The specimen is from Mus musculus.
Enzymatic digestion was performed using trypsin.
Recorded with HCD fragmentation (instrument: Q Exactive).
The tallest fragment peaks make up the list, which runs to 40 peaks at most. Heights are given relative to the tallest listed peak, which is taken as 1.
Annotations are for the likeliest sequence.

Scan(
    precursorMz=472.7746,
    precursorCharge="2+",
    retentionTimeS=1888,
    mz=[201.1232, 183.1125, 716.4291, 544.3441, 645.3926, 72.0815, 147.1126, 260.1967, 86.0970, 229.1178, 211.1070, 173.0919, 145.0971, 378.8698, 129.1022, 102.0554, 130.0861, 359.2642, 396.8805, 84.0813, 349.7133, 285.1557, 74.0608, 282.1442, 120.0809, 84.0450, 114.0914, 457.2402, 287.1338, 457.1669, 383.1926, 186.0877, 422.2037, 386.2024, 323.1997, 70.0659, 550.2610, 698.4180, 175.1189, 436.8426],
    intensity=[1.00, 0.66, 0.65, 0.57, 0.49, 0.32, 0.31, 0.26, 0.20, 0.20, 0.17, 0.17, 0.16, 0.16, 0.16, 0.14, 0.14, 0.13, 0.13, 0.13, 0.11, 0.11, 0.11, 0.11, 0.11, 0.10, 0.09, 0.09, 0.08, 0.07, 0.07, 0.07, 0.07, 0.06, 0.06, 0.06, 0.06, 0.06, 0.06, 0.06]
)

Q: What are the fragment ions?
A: y1 147.1126, y2 260.1967, y3 359.2642, y5 544.3441, y6 645.3926, y6 2+ 323.1997, y7 716.4291, b2 229.1178, y1-H2O 129.1022, y1-NH3 130.0861, y7-H2O 698.4180, y7-H2O 2+ 349.7133, b2-H2O 211.1070, b3-H2O 282.1442, b4-H2O 383.1926, a1 102.0554, a2 201.1232, internal AT-CO 145.0971, internal AT 173.0919, internal GQ 186.0877, internal GQV 285.1557, internal TGQ 287.1338, internal TGQV 386.2024, imm(V) 72.0815, imm(T) 74.0608, imm(E-H2O) 84.0450, imm(K-NH3) 84.0813, imm(L/I) 86.0970

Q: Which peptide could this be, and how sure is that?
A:
- EVATGQVLK (prob. 99%)

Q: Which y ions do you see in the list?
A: y1, y2, y3, y5, y6 and y7.

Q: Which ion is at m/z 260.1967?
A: m/z: 260.1967 | Ion: y2 | Description: the last 2 residues (LK), charge 1+